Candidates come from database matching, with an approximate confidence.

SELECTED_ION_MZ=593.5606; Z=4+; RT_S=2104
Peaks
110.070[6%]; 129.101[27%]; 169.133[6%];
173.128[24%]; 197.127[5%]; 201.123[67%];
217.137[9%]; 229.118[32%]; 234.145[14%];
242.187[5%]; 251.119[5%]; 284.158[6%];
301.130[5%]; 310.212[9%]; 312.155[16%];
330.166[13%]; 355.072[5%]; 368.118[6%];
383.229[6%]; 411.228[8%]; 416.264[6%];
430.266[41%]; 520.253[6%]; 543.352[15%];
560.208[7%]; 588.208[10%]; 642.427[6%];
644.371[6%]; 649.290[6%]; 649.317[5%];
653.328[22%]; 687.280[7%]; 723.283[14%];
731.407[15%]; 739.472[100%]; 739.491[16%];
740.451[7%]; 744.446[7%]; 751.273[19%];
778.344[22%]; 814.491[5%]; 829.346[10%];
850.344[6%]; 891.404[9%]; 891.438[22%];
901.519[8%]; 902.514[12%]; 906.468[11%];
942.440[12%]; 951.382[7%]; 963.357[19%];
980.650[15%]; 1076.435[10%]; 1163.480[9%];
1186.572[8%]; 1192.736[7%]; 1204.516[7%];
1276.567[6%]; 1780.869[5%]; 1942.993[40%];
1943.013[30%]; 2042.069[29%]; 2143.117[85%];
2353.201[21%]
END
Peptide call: DLTVGYDDHYPDLKPVLPVSK, probability 0.99
PTMs: none
Precursor error: +1.1 ppm
Share of listed intensity explained: 58%
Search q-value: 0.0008
Interpreted peaks: 110.070 = imm. H, 129.101 = y1-H2O, 169.133 = PV-CO internal, 197.127 = PV internal, 201.123 = a2, 229.118 = b2, 234.145 = y2, 242.187 = LK internal, 284.158 = PVS internal, 301.130 = HY internal, 310.212 = PVL internal, 312.155 = b3-H2O, 330.166 = b3, 368.118 = DDH internal, 411.228 = b4-H2O, 430.266 = y4, 543.352 = y5, 642.427 = y6, 649.317 = b6, 687.280 = b12-H2O^2, 739.472 = y7, 980.650 = y9, 1192.736 = y11, 1276.567 = b11, 1942.993 = y17, 2042.069 = y18, 2143.117 = y19

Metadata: This one is from Schistosoma haematobium. First in-depth proteomic characterisation of Schistosoma haematobium extracts that interact with the host: adult excretory/secretory products, adult tegument, egg excretory/secretory products and soluble egg antigens. Adult ES, tegument and egg ES were fractionated by OFFGEL electrophoresis into 24 fractions per replicate, while soluble egg antigen samples were digested in solution; numbers of replicates differ between extracts. Sample details: strain: Egyptian strain. Cleaved with trypsin. The peptides were measured on TripleTOF 5600.